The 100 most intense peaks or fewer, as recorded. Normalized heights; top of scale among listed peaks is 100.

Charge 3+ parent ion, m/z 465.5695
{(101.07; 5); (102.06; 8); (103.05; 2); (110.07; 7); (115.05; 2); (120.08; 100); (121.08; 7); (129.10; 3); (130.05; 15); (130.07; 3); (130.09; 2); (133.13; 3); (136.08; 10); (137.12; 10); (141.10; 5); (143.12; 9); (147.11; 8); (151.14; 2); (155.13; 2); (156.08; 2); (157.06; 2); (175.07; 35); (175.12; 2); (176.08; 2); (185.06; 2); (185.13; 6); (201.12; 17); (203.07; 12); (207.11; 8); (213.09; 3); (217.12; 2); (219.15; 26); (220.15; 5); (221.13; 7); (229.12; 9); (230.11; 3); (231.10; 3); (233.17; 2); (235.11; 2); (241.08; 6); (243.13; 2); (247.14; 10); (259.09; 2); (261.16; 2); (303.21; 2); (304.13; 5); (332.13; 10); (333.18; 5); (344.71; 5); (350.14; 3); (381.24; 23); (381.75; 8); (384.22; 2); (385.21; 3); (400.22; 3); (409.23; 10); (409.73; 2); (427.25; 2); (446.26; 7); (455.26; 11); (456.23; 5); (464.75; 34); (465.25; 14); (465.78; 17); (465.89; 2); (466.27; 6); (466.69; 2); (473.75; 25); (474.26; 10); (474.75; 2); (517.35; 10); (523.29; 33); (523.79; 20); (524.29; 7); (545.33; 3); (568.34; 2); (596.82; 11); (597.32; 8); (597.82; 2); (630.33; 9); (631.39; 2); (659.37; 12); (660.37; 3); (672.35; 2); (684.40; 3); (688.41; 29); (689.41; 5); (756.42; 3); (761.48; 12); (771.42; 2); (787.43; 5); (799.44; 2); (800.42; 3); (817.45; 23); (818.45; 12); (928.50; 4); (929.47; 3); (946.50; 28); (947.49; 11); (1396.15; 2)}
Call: DSFVEEGNTLRK - 99%
Chemical formula: C59H95N17O22; Mass error: +2.1 ppm; Matched intensity: 63%; Bonds covered: 9 of 11; Protein: Inositol 1,4,5-trisphosphate-gated calcium channel ITPR2 (ITPR2, Q14571); Protein's organism: Homo sapiens; Observed mass: 1393.687 Da; Order not shown by the fragments: D1-S2, T9-L10
Interpreted peaks: 147.11 is y1 +K, 303.21 is y2 +R, 517.35 is y4 +TL, 631.39 is y5 +N, 688.41 is y6 +G, 344.71 is y6^2, 817.45 is y7 +E, 409.23 is y7^2, 946.50 is y8 +E, 473.75 is y8^2, 523.29 is y9^2 +V, 596.82 is y10^2 +F, 203.07 is b2 +DS, 350.14 is b3 +F, 129.10 is y1-H2O, 130.09 is y1-NH3, 799.44 is y7-H2O, 800.42 is y7-NH3, 400.22 is y7-H2O^2, 928.50 is y8-H2O, 929.47 is y8-NH3, 185.06 is b2-H2O, 332.13 is b3-H2O, 175.07 is a2, 201.12 is internal VE-CO, 207.11 is internal SF-CO, 219.15 is internal FV-CO, 229.12 is internal VE, 231.10 is internal EE-CO, 235.11 is internal SF, 241.08 is internal EE-H2O, 247.14 is internal FV, 259.09 is internal EE, 102.06 is imm. E, 120.08 is imm. F, 121.08 is imm. F isotope, 176.08 is a2 isotope, 220.15 is internal FV-CO isotope, 409.73 is y7^2 isotope, 474.26 is y8^2 isotope, 474.75 is y8^2 2nd isotope, 523.79 is y9^2 isotope, 524.29 is y9^2 2nd isotope, 597.32 is y10^2 isotope, 597.82 is y10^2 2nd isotope, 689.41 is y6 isotope, 818.45 is y7 isotope

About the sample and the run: Sample origin: Homo sapiens. Experimental condition: extract: whole proteome; method: triplex SILAC (light/medium/heavy), basic reversed-phase fractionation, Q Exactive; silac mix: light DMSO, medium lenalidomide 1 uM, heavy lenalidomide 10 uM; fraction: 10. Proteolysis was carried out with trypsin. Fragmented by HCD.